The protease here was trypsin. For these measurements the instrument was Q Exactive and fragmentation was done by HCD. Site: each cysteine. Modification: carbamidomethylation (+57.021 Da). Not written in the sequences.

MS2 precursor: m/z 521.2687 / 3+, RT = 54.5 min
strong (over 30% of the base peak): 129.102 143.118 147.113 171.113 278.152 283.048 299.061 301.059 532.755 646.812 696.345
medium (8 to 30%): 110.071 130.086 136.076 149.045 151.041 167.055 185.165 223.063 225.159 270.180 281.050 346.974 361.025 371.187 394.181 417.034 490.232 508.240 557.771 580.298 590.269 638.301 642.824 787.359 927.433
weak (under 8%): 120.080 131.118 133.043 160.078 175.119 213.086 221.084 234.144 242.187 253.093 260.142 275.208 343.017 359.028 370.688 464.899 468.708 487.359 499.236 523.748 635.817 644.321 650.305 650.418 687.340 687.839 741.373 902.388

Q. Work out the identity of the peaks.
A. 110.071 H immonium | 129.102 y1-H2O | 130.086 y1-NH3 | 143.118 a2 | 147.113 y1 | 171.113 b2 | 213.086 PD internal | 242.187 a3 | 253.093 DH internal | 260.142 y2-H2O | 270.180 b3 | 278.152 y2 | 490.232 y4 | 523.748 y9-H2O++ | 532.755 y9++ | 590.269 y10++ | 638.301 y11-NH3++ | 642.824 b12++ | 646.812 y11++ | 687.340 y12-H2O++ | 687.839 y12-H2O++ isotope | 696.345 y12++

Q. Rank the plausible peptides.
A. GLVLDHGSRHPDMK
Chance of being right: 99%

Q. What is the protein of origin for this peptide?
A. T-complex protein 1 subunit zeta (TRIADDRAFT_38421, B3SAN6, Trichoplax adhaerens), residues 209 to 222.